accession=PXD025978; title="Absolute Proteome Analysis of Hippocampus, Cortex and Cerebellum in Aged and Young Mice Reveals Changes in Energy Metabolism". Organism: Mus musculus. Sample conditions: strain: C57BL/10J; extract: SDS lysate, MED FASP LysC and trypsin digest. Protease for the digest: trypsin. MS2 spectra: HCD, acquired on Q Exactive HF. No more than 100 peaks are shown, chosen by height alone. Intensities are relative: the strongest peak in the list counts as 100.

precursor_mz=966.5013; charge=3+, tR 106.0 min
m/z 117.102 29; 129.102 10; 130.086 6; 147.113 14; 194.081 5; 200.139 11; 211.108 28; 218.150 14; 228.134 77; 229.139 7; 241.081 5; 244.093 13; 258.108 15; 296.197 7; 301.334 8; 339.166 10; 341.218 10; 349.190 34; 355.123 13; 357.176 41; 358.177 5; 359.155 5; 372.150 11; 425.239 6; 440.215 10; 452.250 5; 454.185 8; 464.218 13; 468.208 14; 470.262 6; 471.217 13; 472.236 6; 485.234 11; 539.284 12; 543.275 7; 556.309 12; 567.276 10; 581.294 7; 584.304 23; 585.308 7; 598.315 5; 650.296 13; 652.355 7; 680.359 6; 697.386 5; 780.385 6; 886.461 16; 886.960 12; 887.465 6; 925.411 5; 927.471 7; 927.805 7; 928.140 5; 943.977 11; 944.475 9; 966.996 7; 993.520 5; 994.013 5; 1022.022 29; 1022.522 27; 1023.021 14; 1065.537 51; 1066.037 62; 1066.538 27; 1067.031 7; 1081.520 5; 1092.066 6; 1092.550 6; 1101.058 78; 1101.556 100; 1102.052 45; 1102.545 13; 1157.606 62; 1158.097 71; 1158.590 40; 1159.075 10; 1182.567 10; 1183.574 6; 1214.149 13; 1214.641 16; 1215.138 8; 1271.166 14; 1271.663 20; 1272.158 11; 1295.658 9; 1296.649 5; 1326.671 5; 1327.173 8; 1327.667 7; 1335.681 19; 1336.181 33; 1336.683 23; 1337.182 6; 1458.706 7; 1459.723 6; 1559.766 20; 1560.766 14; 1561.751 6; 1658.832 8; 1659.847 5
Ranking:
- VQENLLASGVDLVTYITRFQWDMAK | 99%
Modifications: none | Molecular formula: C131H205N33O39S | Precursor error: +1.0 ppm | Share of listed intensity explained: 80% | Bonds covered: 22 of 24 | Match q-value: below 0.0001 | Protein match: V-type proton ATPase subunit C 1 (Atp6v1c1, Q9Z1G3) | Protein's organism: Mus musculus
What each peak is:
- y1, 147.113
- y2, 218.150
- y3, 349.190
- y4, 464.218
- y5, 650.296
- y7, 925.411
- y8, 1081.520
- y9, 1182.567
- y10, 1295.658
- y11, 1458.706
- y12, 1559.766
- y12^2+, 780.385
- y13, 1658.832
- y14^2+, 886.461
- y15^2+, 943.977
- y16^2+, 993.520
- y17^2+, 1022.022
- y18^2+, 1065.537
- y19^2+, 1101.058
- y20^2+, 1157.606
- y21^2+, 1214.149
- y22^2+, 1271.166
- y23^2+, 1335.681
- b2, 228.134
- b3, 357.176
- b4, 471.217
- b5, 584.304
- b6, 697.386
- y1-18, 129.102
- y1-17, 130.086
- y19-17^2+, 1092.550
- y23-18^2+, 1326.671
- b2-17, 211.108
- b3-18, 339.166
- b5-17, 567.276
- b6-17, 680.359
- a2, 200.139
- a5, 556.309
- int(EN), 244.093
- int(QE), 258.108
- int(NLL), 341.218
- int(SGVD), 359.155
- int(QEN), 372.150
- int(ENLL), 470.262
- int(QENL), 485.234
- b2 13C, 229.139
- b3 13C, 358.177
- b5 13C, 585.308
- y14^2+ 13C, 886.960
- y14^2+ 13C2, 887.465
- y15^2+ 13C, 944.475
- y16^2+ 13C, 994.013
- y17^2+ 13C, 1022.522
- y17^2+ 13C2, 1023.021
- y18^2+ 13C, 1066.037
- y18^2+ 13C2, 1066.538
- y18^2+ 13C3, 1067.031
- y19^2+ 13C, 1101.556
- y19^2+ 13C2, 1102.052
- y19^2+ 13C3, 1102.545
- y9 13C, 1183.574
- y21^2+ 13C, 1214.641
- y21^2+ 13C2, 1215.138
- y22^2+ 13C, 1271.663
- y22^2+ 13C2, 1272.158
- y23-18^2+ 13C, 1327.173
- y23-18^2+ 13C2, 1327.667
- y23^2+ 13C, 1336.181
- y23^2+ 13C2, 1336.683
- y23^2+ 13C3, 1337.182
- y12 13C, 1560.766
- y13 13C, 1659.847